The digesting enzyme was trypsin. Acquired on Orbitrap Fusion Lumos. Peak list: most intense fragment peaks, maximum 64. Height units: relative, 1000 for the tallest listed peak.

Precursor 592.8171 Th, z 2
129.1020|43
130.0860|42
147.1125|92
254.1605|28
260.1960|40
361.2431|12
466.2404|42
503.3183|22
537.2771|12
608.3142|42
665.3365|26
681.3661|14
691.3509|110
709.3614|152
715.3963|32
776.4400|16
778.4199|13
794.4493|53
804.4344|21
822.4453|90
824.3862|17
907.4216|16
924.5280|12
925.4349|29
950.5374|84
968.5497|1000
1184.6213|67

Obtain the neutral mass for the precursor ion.
1183.620 Da; that is (m/z − 1.00728) times 2.

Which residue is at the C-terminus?
K (lysine).

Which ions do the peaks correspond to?
- 147.1125: y1
- 260.1960: y2
- 361.2431: y3
- 503.3183: y5
- 715.3963: y7
- 968.5497: y9
- 824.3862: b8
- 925.4349: b9
- 129.1020: y1-18
- 130.0860: y1-17
- 950.5374: y9-18
- 907.4216: b9-18
- 1184.6213: precursor
- 254.1605: internal-PR
- 466.2404: internal-DPRP
- 537.2771: internal-PRPDA
- 608.3142: internal-PRPDAA

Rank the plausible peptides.
TDPRPDAATIK, confident

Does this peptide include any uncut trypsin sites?
Count: 0.

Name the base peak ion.
Ion: y9. m/z: 968.5497. Corresponds to the last 9 residues (PRPDAATIK), charge 1+.

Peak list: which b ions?
b8 and b9.

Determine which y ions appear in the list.
y1, y2, y3, y5, y7 and y9.